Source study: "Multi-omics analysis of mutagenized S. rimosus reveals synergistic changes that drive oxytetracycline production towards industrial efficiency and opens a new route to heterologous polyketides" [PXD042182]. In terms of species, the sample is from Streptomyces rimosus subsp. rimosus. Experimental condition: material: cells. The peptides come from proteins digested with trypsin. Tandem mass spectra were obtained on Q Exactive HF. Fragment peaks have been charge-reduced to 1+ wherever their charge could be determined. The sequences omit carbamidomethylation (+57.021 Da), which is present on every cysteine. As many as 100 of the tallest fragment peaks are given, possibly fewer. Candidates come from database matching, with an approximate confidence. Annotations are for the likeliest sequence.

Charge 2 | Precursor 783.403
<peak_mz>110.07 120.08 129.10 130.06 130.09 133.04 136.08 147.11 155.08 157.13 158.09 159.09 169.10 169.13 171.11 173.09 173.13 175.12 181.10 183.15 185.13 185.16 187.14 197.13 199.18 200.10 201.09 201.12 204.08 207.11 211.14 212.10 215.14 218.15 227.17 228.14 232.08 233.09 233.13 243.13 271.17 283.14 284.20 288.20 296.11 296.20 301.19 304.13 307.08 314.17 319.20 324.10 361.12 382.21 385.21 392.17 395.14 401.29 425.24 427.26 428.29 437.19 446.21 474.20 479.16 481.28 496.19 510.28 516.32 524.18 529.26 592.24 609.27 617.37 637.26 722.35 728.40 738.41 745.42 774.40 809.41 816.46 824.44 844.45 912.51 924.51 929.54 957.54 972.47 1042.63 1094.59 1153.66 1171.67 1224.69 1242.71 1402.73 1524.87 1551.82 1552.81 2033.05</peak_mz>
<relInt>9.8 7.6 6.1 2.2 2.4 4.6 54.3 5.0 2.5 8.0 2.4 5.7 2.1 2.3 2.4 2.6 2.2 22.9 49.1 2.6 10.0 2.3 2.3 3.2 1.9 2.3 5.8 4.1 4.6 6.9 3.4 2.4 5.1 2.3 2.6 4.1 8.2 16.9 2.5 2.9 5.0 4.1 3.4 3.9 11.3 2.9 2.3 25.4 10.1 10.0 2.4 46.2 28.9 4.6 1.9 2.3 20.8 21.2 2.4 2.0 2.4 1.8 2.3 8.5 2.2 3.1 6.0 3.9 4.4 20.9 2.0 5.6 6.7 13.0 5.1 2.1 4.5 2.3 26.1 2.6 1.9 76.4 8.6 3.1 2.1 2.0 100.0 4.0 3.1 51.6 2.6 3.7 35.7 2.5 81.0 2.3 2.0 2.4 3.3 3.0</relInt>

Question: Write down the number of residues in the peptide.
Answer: Peptide length = 13 residues.

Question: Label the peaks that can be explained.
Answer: 133.04 (imm(C(cam))), 136.08 (imm(Y)), 157.13 (internal-LA-28), 158.09 (y1-17), 173.09 (internal-AE-28), 175.12 (y1), 185.13 (internal-LA), 199.18 (internal-IL-28), 200.10 (internal-AQ), 201.09 (internal-AE), 204.08 (internal-CA-28), 215.14 (internal-EI-28), 227.17 (internal-IL), 232.08 (internal-CA), 243.13 (internal-EI), 288.20 (y2), 296.11 (a2), 314.17 (internal-AEI), 324.10 (b2), 361.12 (internal-CAE), 395.14 (b3), 401.29 (y3), 427.26 (internal-AEIL), 474.20 (internal-CAEI), 496.19 (a4), 516.32 (y4), 524.18 (b4), 609.27 (a5), 617.37 (y5), 637.26 (b5), 728.40 (y6-17), 745.42 (y6), 774.40 (precursor-18^2), 816.46 (y7), 912.51 (y8-17), 929.54 (y8), 1042.63 (y9), 1153.66 (y10-18), 1171.67 (y10), 1224.69 (y11-18), 1242.71 (y11), 1402.73 (y12)

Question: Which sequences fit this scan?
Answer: {"YCAEILAQTDLLR": "99%"}

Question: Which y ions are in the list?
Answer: y1, y2, y3, y4, y5, y6, y7, y8, y9, y10, y11 and y12.

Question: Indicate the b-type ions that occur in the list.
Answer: b2, b3, b4 and b5.

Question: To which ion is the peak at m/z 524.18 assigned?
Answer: m/z 524.18: b4, the first 4 residues (YCAE), charge 1+.

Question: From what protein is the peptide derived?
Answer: Maleylpyruvate isomerase family mycothiol-dependent enzyme (SRIMR7_28750, A0ABY3Z8P5), residues 14 to 26.